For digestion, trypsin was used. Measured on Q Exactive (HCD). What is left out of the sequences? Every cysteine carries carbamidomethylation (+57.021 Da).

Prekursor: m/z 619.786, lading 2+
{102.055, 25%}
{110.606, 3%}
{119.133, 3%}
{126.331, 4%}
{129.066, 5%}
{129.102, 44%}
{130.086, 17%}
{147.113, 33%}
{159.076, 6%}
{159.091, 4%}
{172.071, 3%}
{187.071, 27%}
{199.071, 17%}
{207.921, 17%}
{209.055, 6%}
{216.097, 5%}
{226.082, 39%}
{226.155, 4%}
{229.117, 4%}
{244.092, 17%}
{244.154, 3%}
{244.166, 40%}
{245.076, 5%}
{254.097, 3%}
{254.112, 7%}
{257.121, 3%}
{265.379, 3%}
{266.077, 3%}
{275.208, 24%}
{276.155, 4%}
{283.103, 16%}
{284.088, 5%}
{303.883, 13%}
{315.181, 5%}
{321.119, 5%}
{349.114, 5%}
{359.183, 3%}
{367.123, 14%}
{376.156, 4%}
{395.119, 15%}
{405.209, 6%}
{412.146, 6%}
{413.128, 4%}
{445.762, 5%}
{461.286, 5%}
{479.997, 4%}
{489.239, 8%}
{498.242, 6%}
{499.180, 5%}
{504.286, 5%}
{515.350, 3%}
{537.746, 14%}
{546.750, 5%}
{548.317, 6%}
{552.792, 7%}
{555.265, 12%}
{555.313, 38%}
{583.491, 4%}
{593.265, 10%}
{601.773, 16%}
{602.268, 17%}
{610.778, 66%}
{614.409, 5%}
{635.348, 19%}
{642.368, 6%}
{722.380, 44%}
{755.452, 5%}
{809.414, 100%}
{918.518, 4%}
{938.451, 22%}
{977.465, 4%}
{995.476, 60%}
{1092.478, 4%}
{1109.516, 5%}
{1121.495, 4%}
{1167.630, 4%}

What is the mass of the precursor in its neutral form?
1237.557 Da; that is (m/z − 1.00728) times 2.

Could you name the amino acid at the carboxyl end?
Lysine, written K.

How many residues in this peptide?
A total of 11 residues.

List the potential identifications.
- ENGESSSSWKK - very strong

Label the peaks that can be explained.
147.113 -> y(1) +K; 275.208 -> y(2) +K; 461.286 -> y(3) +W; 548.317 -> y(4) +S; 635.348 -> y(5) +S; 722.380 -> y(6) +S; 809.414 -> y(7) +S; 405.209 -> y(7)++; 938.451 -> y(8) +E; 995.476 -> y(9) +G; 498.242 -> y(9)++; 1109.516 -> y(10) +N; 555.265 -> y(10)++; 244.092 -> b(2) +EN; 129.102 -> y(1)-H2O; 130.086 -> y(1)-NH3; 977.465 -> y(9)-H2O; 489.239 -> y(9)-H2O++; 546.750 -> y(10)-NH3++; 226.082 -> b(2)-H2O; 283.103 -> b(3)-H2O; 284.088 -> b(3)-NH3; 412.146 -> b(4)-H2O; 413.128 -> b(4)-NH3; 499.180 -> b(5)-H2O; 102.055 -> a(1); 216.097 -> a(2); 610.778 -> parent-H2O++; 159.076 -> internal GE-CO; 172.071 -> internal NG; 187.071 -> internal GE; 315.181 -> internal WK; 159.091 -> W immonium

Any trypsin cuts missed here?
1 skipped, after K10.

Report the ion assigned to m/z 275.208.
The m/z 275.208 peak is y(2), meaning the last 2 residues (KK), charge 1+.

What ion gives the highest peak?
m/z 809.414 = y(7); the last 7 residues (SSSSWKK), charge 1+.